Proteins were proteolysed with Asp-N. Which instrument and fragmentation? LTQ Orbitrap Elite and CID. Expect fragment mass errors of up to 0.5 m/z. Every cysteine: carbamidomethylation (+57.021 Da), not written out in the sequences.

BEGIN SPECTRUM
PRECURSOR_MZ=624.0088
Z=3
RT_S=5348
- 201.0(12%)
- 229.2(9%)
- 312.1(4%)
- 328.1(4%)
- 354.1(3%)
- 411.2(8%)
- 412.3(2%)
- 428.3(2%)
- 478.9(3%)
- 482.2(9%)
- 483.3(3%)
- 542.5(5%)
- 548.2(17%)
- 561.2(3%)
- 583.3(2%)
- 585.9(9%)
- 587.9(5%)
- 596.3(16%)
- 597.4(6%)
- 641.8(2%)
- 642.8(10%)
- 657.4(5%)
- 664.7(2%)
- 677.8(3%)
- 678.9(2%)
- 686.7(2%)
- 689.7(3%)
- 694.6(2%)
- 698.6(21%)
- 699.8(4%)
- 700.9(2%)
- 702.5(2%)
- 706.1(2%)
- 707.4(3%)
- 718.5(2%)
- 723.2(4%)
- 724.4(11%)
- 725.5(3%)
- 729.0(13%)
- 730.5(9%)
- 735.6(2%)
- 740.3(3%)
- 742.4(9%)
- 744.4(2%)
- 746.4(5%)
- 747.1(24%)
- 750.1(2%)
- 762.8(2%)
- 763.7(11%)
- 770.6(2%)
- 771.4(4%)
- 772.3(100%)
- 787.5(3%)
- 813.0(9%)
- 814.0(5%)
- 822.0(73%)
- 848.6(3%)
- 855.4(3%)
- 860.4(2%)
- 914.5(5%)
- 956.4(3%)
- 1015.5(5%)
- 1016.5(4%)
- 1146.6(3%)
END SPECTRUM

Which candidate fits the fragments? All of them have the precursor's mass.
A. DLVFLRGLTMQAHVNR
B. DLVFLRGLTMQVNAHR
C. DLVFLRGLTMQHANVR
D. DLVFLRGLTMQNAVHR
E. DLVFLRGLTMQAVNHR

The peptide is DLVFLRGLTMQNAVHR (D).

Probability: 0.99
Assignments: 201.0 [a2], 229.2 [b2], 312.1 [y2], 328.1 [b3], 411.2 [y3], 412.3 [y3 M+1], 478.9 [y8++], 482.2 [y4], 483.3 [y4 M+1], 548.2 [y14+++], 585.9 [y15+++], 596.3 [y5], 597.4 [y5 M+1], 641.8 [y11++], 698.6 [y12++], 724.4 [y6], 725.5 [y6 M+1], 730.5 [b13++], 744.4 [b6], 772.3 [y13++], 848.6 [b15++], 855.4 [y7], 914.5 [b8], 956.4 [y8], 1015.5 [b9], 1016.5 [b9 M+1], 1146.6 [b10]